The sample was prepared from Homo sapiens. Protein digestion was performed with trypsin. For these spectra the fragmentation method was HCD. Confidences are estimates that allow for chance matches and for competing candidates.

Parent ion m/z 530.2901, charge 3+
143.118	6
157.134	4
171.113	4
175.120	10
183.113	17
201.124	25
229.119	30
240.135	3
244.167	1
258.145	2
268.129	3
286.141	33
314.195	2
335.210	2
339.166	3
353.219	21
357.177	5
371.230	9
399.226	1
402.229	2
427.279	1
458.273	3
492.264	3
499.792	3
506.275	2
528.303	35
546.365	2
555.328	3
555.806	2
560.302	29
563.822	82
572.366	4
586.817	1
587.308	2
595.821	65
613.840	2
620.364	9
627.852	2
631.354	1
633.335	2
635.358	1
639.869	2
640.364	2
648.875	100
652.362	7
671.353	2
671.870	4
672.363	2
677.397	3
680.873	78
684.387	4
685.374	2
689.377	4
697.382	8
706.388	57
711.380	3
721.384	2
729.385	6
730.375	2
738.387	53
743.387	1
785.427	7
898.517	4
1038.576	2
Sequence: LDGLAGM(ox)LTEQLRR
Assignment confidence: 99%
Calculated mass: 1587.8403 Da; Bonds covered: 8 of 13; Source protein: Intraflagellar transport protein 70A (IFT70A, Q86WT1); Protein's organism: Homo sapiens; Stretches of unproven order: G6-M7, L8-E10, Q11-R13
Assignments:
| m/z | ion |
|---|---|
| 143.118 | int GL-CO |
| 171.113 | int GL |
| 175.120 | y1 |
| 201.124 | a2 |
| 229.119 | b2 |
| 258.145 | a3 |
| 268.129 | b3-H2O |
| 286.141 | b3 |
| 314.195 | y2-NH3 |
| 357.177 | int DGLA |
| 371.230 | a4 |
| 399.226 | b4 |
| 427.279 | y3-NH3 |
| 458.273 | y7^2 |
| 528.303 | y9-CH4SO^2 |
| 560.302 | y9^2 |
| 563.822 | y10-CH4SO^2 |
| 572.366 | y4 |
| 586.817 | y10-H2O^2 |
| 587.308 | y10-NH3^2 |
| 595.821 | y10^2 |
| 620.364 | y11-CH4SO^2 |
| 648.875 | y12-CH4SO^2 |
| 652.362 | y11^2 |
| 671.870 | y12-H2O^2 |
| 672.363 | y12-NH3^2 |
| 680.873 | y12^2 |
| 684.387 | y5-NH3 |
| 706.388 | y13-CH4SO^2 |
| 729.385 | y13-H2O^2 |
| 738.387 | y13^2 |
| 785.427 | y6-NH3 |
| 898.517 | y7-NH3 |